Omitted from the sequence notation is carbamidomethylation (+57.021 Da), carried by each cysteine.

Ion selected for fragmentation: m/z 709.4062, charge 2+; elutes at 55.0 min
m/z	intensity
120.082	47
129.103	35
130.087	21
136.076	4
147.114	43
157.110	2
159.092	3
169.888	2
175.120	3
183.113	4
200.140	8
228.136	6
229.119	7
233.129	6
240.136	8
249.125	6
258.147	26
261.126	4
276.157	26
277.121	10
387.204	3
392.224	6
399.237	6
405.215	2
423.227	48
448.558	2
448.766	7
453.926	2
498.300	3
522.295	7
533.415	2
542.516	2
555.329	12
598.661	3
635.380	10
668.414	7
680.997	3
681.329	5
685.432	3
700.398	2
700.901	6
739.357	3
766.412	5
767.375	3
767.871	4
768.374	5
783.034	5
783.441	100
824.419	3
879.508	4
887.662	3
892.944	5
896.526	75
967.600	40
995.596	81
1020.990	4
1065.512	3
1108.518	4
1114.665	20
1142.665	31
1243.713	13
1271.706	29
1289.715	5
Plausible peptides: {"RLEGVIDLVFEK": "99%"}
Molecular formula: C65H108N16O19 | Theoretical neutral mass: 1416.7977 Da | Precursor error: +0.1 ppm | Explained intensity: 85% | Bonds covered: 8 of 11 | Measured neutral mass: 1416.798 Da
Peak assignments:
y1 147.114
y2 276.157
y3 423.227
y4 522.295
y5 635.380
b3 399.237
b5 555.329
b6 668.414
b7 783.441
b7++ 392.224
b8 896.526
b8++ 448.766
b9 995.596
b9++ 498.300
b10 1142.665
b11 1271.706
y1-H2O 129.103
y1-NH3 130.087
y2-H2O 258.147
y3-H2O 405.215
b7-NH3 766.412
a9 967.600
a10 1114.665
a11 1243.713
prec-NH3++ 700.901
internal ID 229.119
internal FE-CO 249.125
internal FE 277.121
imm(F) 120.082

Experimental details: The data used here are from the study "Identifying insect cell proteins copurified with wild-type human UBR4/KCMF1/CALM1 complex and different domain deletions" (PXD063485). The sample was prepared from Trichoplusia ni. Experimental condition: strain: High Five cells; material: purified recombinant human UBR4/KCMF1/CALM1 complex with copurified insect proteins; extract: HisTrap affinity and size-exclusion purification. The digestion used trypsin. Mass spectrometer Orbitrap Exploris 480, fragmentation HCD.